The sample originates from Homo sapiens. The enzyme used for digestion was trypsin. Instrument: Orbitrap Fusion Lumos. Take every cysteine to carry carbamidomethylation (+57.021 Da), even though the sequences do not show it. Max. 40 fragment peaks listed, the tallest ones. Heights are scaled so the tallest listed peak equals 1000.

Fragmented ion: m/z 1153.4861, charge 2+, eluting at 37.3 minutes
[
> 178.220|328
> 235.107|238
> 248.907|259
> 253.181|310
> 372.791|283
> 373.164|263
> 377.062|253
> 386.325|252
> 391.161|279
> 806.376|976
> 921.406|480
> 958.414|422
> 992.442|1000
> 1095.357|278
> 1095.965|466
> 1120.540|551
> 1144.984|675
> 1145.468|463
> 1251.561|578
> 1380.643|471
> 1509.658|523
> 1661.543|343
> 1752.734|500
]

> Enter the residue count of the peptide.
18 residues.

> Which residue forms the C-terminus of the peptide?
Arginine, i.e. R.

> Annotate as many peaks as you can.
mz,ion
806.376,y6
921.406,y7
992.442,y8
1120.540,y9
1251.561,y10
1380.643,y11
1509.658,y12
1752.734,y14
958.414,y15 2+
1095.965,y17 2+
391.161,b3
235.107,a2
1144.984,precursor-NH3 2+

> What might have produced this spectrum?
DFQYNEEEMKADKEEMNR
Est. probability: 0.99

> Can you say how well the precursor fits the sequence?
Calc. m/z 1153.4886, error -2.2 ppm.